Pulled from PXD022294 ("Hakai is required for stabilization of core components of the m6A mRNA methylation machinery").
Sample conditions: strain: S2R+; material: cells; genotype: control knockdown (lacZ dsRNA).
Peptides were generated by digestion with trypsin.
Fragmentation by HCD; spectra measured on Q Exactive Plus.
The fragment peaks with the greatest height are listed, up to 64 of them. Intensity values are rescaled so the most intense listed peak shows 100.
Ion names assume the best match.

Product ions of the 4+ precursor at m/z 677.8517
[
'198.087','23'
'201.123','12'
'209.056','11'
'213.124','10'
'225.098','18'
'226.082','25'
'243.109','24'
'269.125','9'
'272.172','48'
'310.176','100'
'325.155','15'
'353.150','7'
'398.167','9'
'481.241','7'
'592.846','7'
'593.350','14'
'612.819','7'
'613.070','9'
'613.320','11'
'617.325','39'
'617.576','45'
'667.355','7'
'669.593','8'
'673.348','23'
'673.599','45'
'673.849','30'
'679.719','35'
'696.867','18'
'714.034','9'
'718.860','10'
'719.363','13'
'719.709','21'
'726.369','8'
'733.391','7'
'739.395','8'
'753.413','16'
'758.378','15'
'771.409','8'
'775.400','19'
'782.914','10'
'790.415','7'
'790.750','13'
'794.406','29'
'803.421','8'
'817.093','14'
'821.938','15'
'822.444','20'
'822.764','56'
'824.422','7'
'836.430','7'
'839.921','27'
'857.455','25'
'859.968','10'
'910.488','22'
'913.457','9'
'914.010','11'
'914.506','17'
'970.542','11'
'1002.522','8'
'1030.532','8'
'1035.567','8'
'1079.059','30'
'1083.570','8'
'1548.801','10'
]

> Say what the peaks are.
y2	310.18
y11(2+)	696.87
y12(2+)	753.41
y13(2+)	821.94
y14(2+)	857.46
y16(2+)	970.54
y18(3+)	733.39
y19(3+)	771.41
y20(3+)	790.42
y21(3+)	822.76
y21(4+)	617.33
b2	243.11
b2-H2O	225.10
b2-NH3	226.08
p-H2O(4+)	673.35
p-NH3(4+)	673.60
internal NPG	269.13
internal PGNE	398.17
y21(4+)+i	617.58
p-NH3(4+)+i	673.85
y20(3+)+i	790.75
y13(2+)+i	822.44

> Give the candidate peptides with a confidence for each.
QNPGNEELLAHLFISHVRVEDYK
Match confidence: very high
Lower-ranked matches: -